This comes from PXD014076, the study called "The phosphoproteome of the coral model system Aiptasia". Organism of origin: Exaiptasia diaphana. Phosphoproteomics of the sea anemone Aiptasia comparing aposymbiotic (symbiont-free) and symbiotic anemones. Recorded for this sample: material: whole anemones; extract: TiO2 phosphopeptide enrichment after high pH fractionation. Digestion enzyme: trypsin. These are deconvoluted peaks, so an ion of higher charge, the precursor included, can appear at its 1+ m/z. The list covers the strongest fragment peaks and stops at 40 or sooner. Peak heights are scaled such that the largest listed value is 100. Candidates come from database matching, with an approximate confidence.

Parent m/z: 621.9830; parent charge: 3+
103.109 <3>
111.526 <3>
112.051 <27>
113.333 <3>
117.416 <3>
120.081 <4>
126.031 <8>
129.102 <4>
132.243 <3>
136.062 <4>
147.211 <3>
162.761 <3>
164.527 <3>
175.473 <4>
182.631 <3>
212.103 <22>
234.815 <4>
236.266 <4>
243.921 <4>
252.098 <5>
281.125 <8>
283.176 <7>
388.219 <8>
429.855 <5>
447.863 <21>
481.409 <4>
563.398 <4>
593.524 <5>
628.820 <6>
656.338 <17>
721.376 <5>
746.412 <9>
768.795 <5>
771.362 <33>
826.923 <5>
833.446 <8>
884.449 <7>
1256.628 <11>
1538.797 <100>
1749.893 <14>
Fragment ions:
388.22: y4
656.34: y7 +GPN
771.36: y8 +D
884.45: y9 +I
1256.63: y12 +PQF
628.82: y12^2+
721.38: y14^2+ +GK
1538.80: y15 +P
826.92: y16^2+ +N
1749.89: y17 +P
212.10: b3 +GGP
129.10: y1-H2O
283.18: int. PGK
120.08: F immonium
Top candidate: GGPNPGKPQFIDGPNPGSK
Confidence: almost certain, 99%
Modified residues: none
Formula: C82H126N24O26
Precursor mass error: -0.2 ppm
Bond coverage: 9 of 18
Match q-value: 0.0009
Taxon: Exaiptasia diaphana
Residues whose order the peaks leave open: G6-K7, P8-F10, G13-N15, P16-K19